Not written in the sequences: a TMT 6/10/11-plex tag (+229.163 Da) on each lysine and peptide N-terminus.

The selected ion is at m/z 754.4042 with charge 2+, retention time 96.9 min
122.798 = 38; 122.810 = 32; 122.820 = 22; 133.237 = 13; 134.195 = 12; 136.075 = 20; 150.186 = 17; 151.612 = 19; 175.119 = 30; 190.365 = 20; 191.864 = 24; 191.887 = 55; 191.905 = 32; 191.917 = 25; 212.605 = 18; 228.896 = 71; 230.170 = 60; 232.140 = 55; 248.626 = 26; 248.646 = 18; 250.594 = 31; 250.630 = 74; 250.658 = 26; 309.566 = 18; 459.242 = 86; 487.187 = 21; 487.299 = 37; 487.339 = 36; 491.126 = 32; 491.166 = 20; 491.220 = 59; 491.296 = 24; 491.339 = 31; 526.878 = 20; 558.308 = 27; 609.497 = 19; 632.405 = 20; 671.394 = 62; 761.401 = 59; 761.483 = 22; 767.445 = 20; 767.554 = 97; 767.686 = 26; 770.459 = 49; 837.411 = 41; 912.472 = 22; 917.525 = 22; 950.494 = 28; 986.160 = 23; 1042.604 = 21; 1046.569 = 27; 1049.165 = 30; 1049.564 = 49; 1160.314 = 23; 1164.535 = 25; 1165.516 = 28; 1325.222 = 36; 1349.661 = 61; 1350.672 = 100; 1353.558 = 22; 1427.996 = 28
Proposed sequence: NDVIVFETEGR (near certain, 99%)
Modifications: only the fixed ones
Elemental formula: C63[13C]4H107N16[15N]O22
Theoretical neutral mass: 1506.7881 Da
Share of listed intensity explained: 25%
Fragment annotation:
  175.119 y(1)
  232.140 y(2)
  837.411 y(7)
  950.494 y(8)
  1049.564 y(9)
  459.242 b(2)
  558.308 b(3)
  671.394 b(4)
  770.459 b(5)
  917.525 b(6)
  1046.569 b(7)
  230.170 intact tag

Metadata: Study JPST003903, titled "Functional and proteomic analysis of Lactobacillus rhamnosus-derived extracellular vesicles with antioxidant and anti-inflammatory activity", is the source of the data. The sample comes from Lacticaseibacillus rhamnosus. Experimental condition: strain: BS-Pro-8 (KCTC 15876BP); material: bacterial vesicles (extracellular vesicles and cell-derived vesicles, pooled); method: TMT 6-plex, nano-LC C18, Orbitrap Exploris 480; tmt channels: extracellular vesicles and cell-derived vesicles. Digestion enzyme: trypsin. Fragmentation was done with HCD.